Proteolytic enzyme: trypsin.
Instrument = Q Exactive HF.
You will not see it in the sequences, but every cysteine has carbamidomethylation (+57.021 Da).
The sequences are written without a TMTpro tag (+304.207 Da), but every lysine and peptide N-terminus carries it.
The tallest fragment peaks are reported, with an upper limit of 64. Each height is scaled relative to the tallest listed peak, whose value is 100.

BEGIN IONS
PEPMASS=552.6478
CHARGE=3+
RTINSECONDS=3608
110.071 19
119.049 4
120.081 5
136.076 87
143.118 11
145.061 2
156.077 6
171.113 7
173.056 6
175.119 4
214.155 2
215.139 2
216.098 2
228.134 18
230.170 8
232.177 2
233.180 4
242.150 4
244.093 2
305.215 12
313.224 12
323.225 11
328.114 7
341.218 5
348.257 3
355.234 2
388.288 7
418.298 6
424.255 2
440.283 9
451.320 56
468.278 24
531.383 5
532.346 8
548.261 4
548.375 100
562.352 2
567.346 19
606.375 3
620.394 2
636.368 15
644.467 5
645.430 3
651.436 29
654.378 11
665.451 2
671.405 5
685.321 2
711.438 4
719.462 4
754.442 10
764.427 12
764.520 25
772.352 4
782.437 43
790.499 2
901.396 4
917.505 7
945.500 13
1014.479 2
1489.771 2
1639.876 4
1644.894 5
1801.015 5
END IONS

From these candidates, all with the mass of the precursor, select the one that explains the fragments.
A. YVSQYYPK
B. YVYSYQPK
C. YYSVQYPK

The answer is A. Matched b and y ions stand at 8 for A, 4 for B and 5 for C.

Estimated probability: 99%
Peak identities:
m/z 451.320: y1
m/z 548.375: y2
m/z 711.438: y3
m/z 468.278: b1
m/z 567.346: b2
m/z 654.378: b3
m/z 782.437: b4
m/z 945.500: b5
m/z 636.368: b3-18
m/z 764.427: b4-18
m/z 440.283: a1
m/z 754.442: a4
m/z 917.505: a5
m/z 216.098: int(SQ)
m/z 136.076: immonium Y
m/z 305.215: cleaved tag